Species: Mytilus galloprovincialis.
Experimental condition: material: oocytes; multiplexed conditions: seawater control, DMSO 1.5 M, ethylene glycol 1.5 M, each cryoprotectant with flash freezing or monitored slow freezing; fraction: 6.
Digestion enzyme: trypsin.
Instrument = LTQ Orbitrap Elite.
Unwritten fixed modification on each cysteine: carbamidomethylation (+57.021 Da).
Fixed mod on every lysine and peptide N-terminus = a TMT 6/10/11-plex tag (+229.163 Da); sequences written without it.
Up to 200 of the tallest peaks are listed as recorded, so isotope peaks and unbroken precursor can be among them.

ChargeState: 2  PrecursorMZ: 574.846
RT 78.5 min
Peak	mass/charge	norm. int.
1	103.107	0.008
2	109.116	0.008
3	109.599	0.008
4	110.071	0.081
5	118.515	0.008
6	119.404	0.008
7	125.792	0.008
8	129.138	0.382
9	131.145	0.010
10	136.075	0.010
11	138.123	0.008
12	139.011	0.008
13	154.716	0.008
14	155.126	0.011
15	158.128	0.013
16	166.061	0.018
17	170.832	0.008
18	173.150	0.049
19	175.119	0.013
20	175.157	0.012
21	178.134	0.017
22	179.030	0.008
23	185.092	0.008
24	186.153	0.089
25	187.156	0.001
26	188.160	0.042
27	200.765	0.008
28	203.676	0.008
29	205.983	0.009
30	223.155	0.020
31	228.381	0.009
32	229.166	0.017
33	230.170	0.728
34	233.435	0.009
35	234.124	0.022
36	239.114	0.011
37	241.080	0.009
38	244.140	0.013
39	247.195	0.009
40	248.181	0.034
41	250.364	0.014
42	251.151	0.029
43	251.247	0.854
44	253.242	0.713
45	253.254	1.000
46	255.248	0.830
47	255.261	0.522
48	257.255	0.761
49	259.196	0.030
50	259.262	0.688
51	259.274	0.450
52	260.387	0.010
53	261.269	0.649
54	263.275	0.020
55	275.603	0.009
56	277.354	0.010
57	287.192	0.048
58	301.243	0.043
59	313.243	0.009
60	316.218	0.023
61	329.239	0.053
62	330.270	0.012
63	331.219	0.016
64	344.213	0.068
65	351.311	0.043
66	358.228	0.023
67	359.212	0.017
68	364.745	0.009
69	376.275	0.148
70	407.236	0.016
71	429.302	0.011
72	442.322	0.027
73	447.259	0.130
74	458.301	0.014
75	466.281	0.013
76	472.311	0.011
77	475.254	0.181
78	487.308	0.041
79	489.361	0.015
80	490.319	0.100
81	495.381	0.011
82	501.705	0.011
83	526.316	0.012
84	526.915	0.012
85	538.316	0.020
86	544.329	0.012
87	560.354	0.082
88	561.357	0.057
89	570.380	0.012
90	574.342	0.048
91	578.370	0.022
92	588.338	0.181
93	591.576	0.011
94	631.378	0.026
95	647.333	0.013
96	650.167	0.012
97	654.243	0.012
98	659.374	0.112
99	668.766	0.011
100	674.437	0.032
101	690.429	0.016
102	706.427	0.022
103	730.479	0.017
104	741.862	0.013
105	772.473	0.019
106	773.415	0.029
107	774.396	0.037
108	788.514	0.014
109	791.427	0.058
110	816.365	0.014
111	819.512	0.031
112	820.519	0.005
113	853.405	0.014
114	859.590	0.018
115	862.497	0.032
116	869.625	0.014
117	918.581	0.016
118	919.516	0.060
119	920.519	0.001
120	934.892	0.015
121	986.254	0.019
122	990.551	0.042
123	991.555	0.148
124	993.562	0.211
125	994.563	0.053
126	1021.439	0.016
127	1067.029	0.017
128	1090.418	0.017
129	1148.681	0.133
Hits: {"GGMLANK": "90%"}
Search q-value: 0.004 | Precursor neutral mass: 1147.677 Da | Order not fixed by the main ion series: none
Assignments:
129.138	tag reporter
131.145	tag reporter
230.170	tag ion
259.196	a1
287.192	b1
316.218	a2
344.213	b2
376.275	y1
447.259	a3
472.311	y2-H2O
475.254	b3
490.319	y2
544.329	y3-NH3
588.338	b4
631.378	a5
659.374	b5
674.437	y4
773.415	b6
862.497	y6
1148.681	precursor